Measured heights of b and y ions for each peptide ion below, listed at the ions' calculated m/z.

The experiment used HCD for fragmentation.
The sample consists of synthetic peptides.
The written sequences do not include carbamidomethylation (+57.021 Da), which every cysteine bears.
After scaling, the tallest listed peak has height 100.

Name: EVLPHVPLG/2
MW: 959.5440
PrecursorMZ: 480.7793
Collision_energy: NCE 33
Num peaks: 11
189.123 22 y_2
229.118 96 b_2
286.176 100 y_3
338.195 4 b_6++
342.202 4 b_3
385.245 22 y_4
522.303 17 y_5
576.314 26 b_5
619.356 61 y_6
675.382 22 b_6
732.440 30 y_7

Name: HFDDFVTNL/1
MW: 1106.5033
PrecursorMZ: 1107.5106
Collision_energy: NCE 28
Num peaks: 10
246.145 2 y_2
285.135 31 b_2
347.193 4 y_3
400.162 15 b_3
446.261 2 y_4
515.188 42 b_4
662.257 65 b_5
761.325 100 b_6
862.373 24 b_7
976.416 28 b_8

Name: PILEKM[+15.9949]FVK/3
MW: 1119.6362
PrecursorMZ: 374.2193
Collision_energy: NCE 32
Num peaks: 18
147.113 100 y_1
197.128 6 y_3++
211.144 88 b_2
246.181 38 y_2
324.228 26 b_3
334.694 5 y_5++
393.250 42 y_3
399.215 8 y_6++
438.238 3 b_7++
453.271 18 b_4
455.757 20 y_7++
512.299 5 y_8++
540.285 23 y_4
581.366 6 b_5
668.380 24 y_5
728.401 3 b_6
797.423 27 y_6
910.507 11 y_7

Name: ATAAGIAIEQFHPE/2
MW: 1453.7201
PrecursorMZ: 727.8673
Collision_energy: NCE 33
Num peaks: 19
148.060 4 y_1
173.092 24 b_2
244.129 33 b_3
245.113 38 y_2
315.166 17 b_4
372.188 37 b_5
382.172 55 y_3
450.217 1 y_7++
485.272 16 b_6
529.241 15 y_4
556.309 10 b_7
657.299 17 y_5
786.342 43 y_6
899.426 44 y_7
970.463 100 y_8
1083.547 16 y_9
1140.568 43 y_10
1211.605 16 y_11
1282.643 7 y_12

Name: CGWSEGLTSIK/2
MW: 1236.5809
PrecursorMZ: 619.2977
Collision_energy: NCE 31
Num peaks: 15
147.113 17 y_1
218.059 49 b_2
260.197 7 y_2
347.229 12 y_3
404.139 37 b_3
448.277 18 y_4
491.171 5 b_4
510.772 2 y_9++
561.361 5 y_5
618.382 32 y_6
620.213 1 b_5
747.425 24 y_7
834.457 100 y_8
1020.536 31 y_9
1077.557 17 y_10

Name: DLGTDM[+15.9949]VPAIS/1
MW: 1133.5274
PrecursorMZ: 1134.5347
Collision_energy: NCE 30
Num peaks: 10
219.134 18 y_2
229.118 12 b_2
286.140 6 b_3
387.224 94 y_4
486.292 14 y_5
502.214 31 b_5
649.250 83 b_6
748.318 100 b_7
916.408 11 b_9
1029.492 7 b_10

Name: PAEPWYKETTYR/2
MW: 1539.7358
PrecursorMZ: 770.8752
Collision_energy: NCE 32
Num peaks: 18
169.097 49 b_2
175.119 17 y_1
298.140 43 b_3
338.182 5 y_2
480.743 3 y_7++
540.278 15 y_4
573.783 16 y_8++
622.309 95 y_9++
669.320 23 y_5
686.830 10 y_10++
722.349 11 y_11++
744.335 3 b_6
797.415 38 y_6
960.479 50 y_7
1146.558 24 y_8
1243.611 100 y_9
1372.653 10 y_10
1443.690 8 y_11

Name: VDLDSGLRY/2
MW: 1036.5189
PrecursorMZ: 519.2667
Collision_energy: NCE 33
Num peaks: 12
182.081 5 y_1
215.103 50 b_2
328.187 4 b_3
338.182 5 y_2
443.214 3 b_4
451.266 5 y_3
508.288 20 y_4
595.320 100 y_5
710.347 94 y_6
823.431 81 y_7
856.452 2 b_8
938.458 71 y_8

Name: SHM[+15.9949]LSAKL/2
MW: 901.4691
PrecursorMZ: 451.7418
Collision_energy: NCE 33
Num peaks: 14
132.102 16 y_1
225.098 100 b_2
260.197 26 y_2
331.234 6 y_3
372.134 38 b_3
386.195 1 b_7++
408.226 10 y_7++
418.266 12 y_4
485.218 23 b_4
531.350 10 y_5
572.250 14 b_5
643.287 15 b_6
678.385 19 y_6
771.382 2 b_7

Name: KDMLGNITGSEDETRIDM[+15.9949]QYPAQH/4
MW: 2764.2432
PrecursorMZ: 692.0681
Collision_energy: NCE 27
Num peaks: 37
156.077 45 y_1
226.616 11 y_4++
244.129 4 b_2
284.135 6 y_2
308.148 4 y_5++
330.163 5 b_6++
355.172 6 y_3
386.705 3 b_7++
437.229 28 b_8++
452.225 100 y_4
465.739 4 b_9++
488.254 15 b_4
503.208 3 y_8++
509.255 4 b_10++
545.275 6 b_5
612.600 4 y_15+++
615.289 18 y_5
637.801 8 y_10++
659.318 72 b_6
665.290 20 y_17+++
674.975 5 b_18+++
688.325 22 y_11++
752.846 20 y_12++
772.402 50 b_7
810.360 48 y_13++
873.450 21 b_8
874.881 29 y_14++
880.928 6 b_16++
890.383 5 y_7
918.397 27 y_15++
930.471 12 b_9
946.908 98 y_16++
997.431 56 y_17++
1011.959 7 b_18++
1017.503 6 b_10
1075.988 24 b_19++
1146.546 7 b_11